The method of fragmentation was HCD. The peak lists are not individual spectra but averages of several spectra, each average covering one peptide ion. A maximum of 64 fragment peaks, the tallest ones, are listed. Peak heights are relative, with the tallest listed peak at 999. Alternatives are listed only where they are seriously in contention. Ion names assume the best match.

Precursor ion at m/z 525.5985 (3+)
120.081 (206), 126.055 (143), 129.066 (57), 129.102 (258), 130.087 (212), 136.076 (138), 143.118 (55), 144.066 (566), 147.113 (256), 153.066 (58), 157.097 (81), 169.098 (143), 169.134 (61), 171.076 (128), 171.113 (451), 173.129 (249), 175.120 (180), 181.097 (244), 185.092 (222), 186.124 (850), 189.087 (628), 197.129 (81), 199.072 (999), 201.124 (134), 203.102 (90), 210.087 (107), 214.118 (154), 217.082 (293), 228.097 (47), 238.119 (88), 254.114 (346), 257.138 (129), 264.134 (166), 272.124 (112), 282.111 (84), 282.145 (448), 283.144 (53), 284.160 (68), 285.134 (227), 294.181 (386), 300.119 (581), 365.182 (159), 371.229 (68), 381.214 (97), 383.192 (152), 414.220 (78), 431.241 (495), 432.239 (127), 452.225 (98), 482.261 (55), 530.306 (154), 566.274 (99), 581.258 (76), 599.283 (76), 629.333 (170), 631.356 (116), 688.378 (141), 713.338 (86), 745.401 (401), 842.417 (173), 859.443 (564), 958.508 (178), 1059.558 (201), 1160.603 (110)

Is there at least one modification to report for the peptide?
None.

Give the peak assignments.
120.081 immonium F, 129.102 y1-H2O, 130.087 y1-NH3, 147.113 y1, 173.129 int. TV-CO, 185.092 int. TT-H2O, 186.124 int. VN-CO, 189.087 a2, 199.072 b2-H2O, 201.124 int. TV, 203.102 int. TT, 214.118 int. VN, 217.082 b2, 257.138 int. HF-CO, 285.134 int. HF, 294.181 y2, 300.119 b3-H2O, 431.241 y3, 432.239 y3 isotope, 530.306 y4, 629.333 y12++, 631.356 y5, 688.378 y6, 745.401 y7, 842.417 y8-NH3, 859.443 y8, 958.508 y9, 1059.558 y10, 1160.603 y11

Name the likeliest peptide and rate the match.
DTTPTTVNGGTVHFK, 0.99

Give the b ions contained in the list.
b2.

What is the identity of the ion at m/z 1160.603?
The identity of the m/z 1160.603 peak is y11: the last 11 residues (TTVNGGTVHFK), charge 1+.